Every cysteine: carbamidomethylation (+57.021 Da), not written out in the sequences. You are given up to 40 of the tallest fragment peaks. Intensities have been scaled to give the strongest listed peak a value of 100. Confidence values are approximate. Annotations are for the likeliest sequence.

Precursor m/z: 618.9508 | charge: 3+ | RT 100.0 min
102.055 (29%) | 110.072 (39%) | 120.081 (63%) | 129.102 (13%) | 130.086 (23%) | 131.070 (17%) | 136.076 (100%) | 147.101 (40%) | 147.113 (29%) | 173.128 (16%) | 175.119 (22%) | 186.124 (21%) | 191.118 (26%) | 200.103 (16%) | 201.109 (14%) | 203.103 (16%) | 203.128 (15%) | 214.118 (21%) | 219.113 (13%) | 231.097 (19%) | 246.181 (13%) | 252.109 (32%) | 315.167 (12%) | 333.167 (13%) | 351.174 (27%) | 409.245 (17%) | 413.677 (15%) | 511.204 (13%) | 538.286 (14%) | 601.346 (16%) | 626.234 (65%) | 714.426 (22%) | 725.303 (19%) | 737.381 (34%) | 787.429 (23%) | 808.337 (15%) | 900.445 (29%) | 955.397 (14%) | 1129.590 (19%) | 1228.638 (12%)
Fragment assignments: 147.113 -> y1, 246.181 -> y2, 409.245 -> y3, 538.286 -> y4, 737.381 -> y6, 900.445 -> y7, 252.109 -> b2, 351.174 -> b3, 511.204 -> b4, 626.234 -> b5, 725.303 -> b6, 413.677 -> b7(2+), 955.397 -> b8, 129.102 -> y1-H2O, 130.086 -> y1-NH3, 333.167 -> b3-H2O, 808.337 -> b7-H2O, 186.124 -> int. NV-CO, 200.103 -> int. AQ, 203.103 -> int. TE-CO, 214.118 -> int. NV, 231.097 -> int. TE, 102.055 -> imm(E), 110.072 -> imm(H), 136.076 -> imm(Y)
Match: HNVCDVTEYAQEYVK
Chance of being right: 0.99
Other contenders: none close
PTMs: only the fixed ones
Precursor error: +2.8 ppm
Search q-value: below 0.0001
Protein's organism: Chlamydomonas reinhardtii
Measured neutral mass: 1853.831 Da
Residues the ladder does not order: H1-N2, A10-Q11

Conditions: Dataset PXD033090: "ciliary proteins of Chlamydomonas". Species: Chlamydomonas reinhardtii. Sample details: strain: 21gr (CC-1690, mt+); genotype: wild type; material: cilia. Cleavage enzyme: trypsin. The mass spectrometer used was Q Exactive HF, with HCD as the fragmentation method.